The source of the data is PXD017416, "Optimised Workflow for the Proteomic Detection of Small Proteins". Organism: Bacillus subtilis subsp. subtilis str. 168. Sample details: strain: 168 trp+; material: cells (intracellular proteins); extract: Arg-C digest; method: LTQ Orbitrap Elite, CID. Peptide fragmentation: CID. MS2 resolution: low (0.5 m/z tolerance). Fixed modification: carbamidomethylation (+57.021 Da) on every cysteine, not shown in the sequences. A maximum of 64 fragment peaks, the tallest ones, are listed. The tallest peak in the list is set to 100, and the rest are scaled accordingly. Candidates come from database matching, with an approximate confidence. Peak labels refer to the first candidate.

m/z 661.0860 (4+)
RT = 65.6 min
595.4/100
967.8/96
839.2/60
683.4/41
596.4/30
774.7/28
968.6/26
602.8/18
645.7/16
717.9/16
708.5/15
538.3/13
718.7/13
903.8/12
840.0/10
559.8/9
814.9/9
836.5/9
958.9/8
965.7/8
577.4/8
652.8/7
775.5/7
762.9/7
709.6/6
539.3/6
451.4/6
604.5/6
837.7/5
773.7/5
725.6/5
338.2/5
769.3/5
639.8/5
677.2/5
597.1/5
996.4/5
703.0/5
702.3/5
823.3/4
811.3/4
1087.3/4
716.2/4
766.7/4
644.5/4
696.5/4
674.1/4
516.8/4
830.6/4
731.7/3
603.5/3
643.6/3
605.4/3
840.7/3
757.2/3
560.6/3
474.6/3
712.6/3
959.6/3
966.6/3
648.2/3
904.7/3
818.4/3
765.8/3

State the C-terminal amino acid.
Arginine (R).

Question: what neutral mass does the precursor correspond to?
From (m/z − 1.00728) × 4 we get 2640.315 Da.

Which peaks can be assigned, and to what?
338.2 -> y2 +YR, 451.4 -> y3 +L, 538.3 -> y4 +S, 595.4 -> y5 +G, 708.5 -> y6 +I, 836.5 -> y7 +Q, 965.7 -> y8 +E, 774.7 -> b13^2, 839.2 -> b14^2 +E, 559.8 -> b14^3, 903.8 -> b15^2 +E, 602.8 -> b15^3, 967.8 -> b16^2 +Q, 645.7 -> b16^3, 683.4 -> b17^3 +I, 717.9 -> b12^2 or y12^2, 539.3 -> y4+i, 596.4 -> y5+i, 709.6 -> y6+i, 837.7 -> y7+i, 966.6 -> y8+i

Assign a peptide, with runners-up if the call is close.
MDKKELFDTVINLEEQIGSLYR, 99%